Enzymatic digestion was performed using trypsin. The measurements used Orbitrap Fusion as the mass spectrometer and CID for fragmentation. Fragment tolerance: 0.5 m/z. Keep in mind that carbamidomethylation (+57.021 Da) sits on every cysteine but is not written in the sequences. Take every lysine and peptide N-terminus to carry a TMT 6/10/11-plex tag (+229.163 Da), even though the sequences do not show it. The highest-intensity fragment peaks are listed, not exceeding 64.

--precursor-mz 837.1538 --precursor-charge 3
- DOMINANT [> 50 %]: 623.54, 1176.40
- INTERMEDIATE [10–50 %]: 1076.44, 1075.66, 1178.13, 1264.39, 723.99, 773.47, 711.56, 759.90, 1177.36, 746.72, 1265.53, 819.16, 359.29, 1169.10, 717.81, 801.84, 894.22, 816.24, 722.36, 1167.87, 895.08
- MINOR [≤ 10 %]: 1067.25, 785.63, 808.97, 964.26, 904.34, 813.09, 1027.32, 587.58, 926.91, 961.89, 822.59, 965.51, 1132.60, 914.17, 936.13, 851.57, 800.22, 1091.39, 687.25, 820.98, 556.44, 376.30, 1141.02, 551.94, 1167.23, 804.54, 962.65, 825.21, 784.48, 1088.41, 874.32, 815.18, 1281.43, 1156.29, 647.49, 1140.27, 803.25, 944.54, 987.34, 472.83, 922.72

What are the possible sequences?
#1 KKWDSNVIETFDIAR	confident, 99%

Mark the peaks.
mz,ion
359.29,y3
472.83,b2^2+
623.54,b4^2+
717.81,b12^3+
722.36,y6
723.99,b6^2+
773.47,b7^2+
894.22,b9^2+
944.54,b2
961.89,y14^2+
964.26,y8
1067.25,b12-H2O^2+
1076.44,b12^2+
1132.60,b13^2+
1167.87,b14^2+
1264.39,y11
1265.53,y11 isotope

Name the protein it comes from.
START domain-containing protein 10 (STARD10, Q9Y365), residues 93 to 107.

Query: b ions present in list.
b2, b4, b6, b7, b9, b12, b13 and b14.